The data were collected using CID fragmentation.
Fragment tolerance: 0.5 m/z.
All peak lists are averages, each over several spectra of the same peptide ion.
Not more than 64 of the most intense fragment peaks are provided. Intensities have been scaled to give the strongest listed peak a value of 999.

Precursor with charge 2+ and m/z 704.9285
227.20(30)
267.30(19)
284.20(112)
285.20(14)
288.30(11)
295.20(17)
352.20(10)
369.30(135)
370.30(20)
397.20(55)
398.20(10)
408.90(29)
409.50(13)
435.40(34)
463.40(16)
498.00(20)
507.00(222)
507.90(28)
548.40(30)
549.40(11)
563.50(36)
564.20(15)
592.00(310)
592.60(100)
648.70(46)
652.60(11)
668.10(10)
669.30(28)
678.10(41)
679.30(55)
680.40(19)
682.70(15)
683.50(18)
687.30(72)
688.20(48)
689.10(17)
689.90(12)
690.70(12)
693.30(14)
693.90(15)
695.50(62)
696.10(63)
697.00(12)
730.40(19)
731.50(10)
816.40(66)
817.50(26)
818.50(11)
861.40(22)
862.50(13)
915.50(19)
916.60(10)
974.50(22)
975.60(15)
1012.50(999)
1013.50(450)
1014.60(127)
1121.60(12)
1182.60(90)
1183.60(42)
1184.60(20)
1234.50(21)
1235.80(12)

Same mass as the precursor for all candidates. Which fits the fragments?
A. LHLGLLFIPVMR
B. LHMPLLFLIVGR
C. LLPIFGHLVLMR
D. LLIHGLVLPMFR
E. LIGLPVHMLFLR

Pick E, LIGLPVHMLFLR.

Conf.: 99%
Explained peaks: y3 +FLR = 435.40; y4 +L = 548.40; y5 +M = 679.30; y6 +H = 816.40; y6^2 = 408.90; y8 +PV = 1012.50; y8^2 = 507.00; y9^2 +L = 563.50; y10 +G = 1182.60; y10^2 = 592.00; b2 +LI = 227.20; b3 +G = 284.20; b4 +L = 397.20; b8 = 861.40; b9 +L = 974.50; a4 = 369.30; parent-H2O^2 = 696.10; b4+i = 398.20; y4+i = 549.40; y5+i = 680.40; y6+i = 817.50; b8+i = 862.50; b9+i = 975.60; y8+i = 1013.50; y10+i = 1183.60